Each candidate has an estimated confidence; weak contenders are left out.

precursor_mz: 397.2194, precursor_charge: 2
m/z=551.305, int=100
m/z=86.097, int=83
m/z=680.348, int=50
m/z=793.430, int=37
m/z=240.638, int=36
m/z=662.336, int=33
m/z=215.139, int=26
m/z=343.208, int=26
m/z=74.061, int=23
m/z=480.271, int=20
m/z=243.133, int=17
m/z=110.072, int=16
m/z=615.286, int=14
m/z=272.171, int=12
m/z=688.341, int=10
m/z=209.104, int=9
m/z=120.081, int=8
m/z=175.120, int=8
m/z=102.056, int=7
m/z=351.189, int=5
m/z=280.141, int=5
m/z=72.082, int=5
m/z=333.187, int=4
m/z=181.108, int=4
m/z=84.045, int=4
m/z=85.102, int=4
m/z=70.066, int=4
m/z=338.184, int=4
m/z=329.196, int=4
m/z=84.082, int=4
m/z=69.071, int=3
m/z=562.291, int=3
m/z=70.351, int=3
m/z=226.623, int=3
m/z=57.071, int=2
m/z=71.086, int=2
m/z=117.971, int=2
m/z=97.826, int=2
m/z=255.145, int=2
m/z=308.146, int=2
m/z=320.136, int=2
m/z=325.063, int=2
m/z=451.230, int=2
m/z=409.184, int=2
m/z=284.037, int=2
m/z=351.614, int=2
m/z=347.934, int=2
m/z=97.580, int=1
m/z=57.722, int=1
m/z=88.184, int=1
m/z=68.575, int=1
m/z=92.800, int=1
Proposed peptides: {"IEAHAPR": 0.99}
Modifications: none
Molecular formula: C34H56N12O10
Theoretical neutral mass: 792.4242 Da
Intensity explained: 80%
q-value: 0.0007
From protein: Aspartate aminotransferase (aspC, P72173)
Organism: Pseudomonas aeruginosa
Neutral mass: 792.424 Da
Order not shown by the fragments: none
Annotated peaks: {"y1": 175.12, "y2": 272.17, "y3": 343.21, "y4": 480.27, "y4(2+)": 240.64, "y5": 551.31, "y6": 680.35, "b2": 243.13, "b4": 451.23, "y2-NH3": 255.15, "y6-H2O": 662.34, "a2": 215.14, "p": 793.43, "internal AH-CO": 181.11, "internal AH": 209.10, "internal AHA": 280.14, "internal EAHA": 409.18, "imm(P)": 70.07, "imm(E-H2O)": 84.05, "imm(L/I)": 86.10, "imm(E)": 102.06, "imm(H)": 110.07}

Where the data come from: Species of origin: Pseudomonas aeruginosa BWHPSA046. The proteins had been digested by trypsin. The mass spectrometer was Q Exactive Plus. Fragment m/z values are singly charged equivalents where a charge could be assigned, and as recorded otherwise.